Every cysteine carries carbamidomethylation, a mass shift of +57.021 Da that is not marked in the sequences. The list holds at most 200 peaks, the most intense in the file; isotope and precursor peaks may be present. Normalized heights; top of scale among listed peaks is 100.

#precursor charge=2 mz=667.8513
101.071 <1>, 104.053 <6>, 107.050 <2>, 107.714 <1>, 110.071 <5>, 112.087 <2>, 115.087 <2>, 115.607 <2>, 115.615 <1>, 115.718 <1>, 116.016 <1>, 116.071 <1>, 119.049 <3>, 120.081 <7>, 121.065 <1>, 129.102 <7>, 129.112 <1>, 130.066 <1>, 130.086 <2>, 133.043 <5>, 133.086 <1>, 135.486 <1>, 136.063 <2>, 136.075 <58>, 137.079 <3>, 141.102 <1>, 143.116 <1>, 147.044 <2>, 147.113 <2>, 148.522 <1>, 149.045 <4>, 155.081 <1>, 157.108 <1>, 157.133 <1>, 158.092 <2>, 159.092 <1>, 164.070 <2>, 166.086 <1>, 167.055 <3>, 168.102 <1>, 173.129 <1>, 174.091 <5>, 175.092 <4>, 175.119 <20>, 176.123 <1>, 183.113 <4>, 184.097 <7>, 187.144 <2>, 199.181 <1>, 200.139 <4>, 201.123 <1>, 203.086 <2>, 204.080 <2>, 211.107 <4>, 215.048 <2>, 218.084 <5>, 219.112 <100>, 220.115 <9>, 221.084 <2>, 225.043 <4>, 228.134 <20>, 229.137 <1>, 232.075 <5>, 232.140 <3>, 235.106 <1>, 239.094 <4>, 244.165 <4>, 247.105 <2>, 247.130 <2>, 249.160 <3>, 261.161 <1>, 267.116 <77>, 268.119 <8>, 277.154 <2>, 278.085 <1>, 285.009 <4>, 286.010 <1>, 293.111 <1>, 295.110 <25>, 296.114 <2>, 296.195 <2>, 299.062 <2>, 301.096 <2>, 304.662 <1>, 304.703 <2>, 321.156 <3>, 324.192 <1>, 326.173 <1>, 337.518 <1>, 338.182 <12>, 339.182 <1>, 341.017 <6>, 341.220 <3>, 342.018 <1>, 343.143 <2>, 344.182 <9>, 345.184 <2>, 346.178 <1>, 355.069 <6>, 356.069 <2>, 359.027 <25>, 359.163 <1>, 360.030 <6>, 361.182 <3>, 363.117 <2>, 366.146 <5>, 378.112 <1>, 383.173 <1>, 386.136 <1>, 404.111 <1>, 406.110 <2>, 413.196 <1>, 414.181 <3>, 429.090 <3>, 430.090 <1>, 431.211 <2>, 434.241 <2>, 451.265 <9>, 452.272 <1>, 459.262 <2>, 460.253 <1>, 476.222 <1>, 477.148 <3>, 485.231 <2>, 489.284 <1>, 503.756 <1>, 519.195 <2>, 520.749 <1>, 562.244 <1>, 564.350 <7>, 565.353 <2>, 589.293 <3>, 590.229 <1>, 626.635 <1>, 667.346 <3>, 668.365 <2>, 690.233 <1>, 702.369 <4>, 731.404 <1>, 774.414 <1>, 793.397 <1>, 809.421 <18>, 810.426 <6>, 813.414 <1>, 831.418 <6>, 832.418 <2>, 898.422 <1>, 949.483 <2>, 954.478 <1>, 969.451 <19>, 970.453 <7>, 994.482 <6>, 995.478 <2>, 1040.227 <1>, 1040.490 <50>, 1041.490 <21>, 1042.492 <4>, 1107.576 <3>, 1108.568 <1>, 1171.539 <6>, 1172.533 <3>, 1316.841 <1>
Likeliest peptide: LNLYELK[+100.0160]EGR
Estimated confidence: high, 99%
Molecular formula: C59H95N15O20 | Explained intensity: 18% | Backbone bonds with an ion: 7 of 9 | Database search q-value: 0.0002 | From protein: Proteasome subunit beta type-3 (Psmb3, Q9R1P1) | Residues: 71-80 | Measured neutral mass: 1333.688 Da | Order taken from the database: L1-N2, E5-L6
Ion assignments:
175.119  y1
232.140  y2
361.182  y3
589.293  y4
831.418  y6
994.482  y7
1107.576  y8
228.134  b2
341.220  b3
157.108  y1-H2O
158.092  y1-NH3
813.414  y6-H2O
211.107  b2-NH3
324.192  b3-NH3
200.139  a2
112.087  R-NH3 immonium
129.112  R immonium
136.075  Y immonium
137.079  Y immonium 13C
176.123  y1 13C
229.137  b2 13C
832.418  y6 13C
995.478  y7 13C

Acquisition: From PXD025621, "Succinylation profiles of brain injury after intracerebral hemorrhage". Organism(s): Mus musculus. Recorded for this sample: strain: C57BL/6; material: brain tissue; treatment: sham (saline injection); time: 3 days after surgery; extract: succinyllysine-enriched peptides. Cleavage enzyme: trypsin. Instrument used: Q Exactive HF. Fragmentation used: HCD.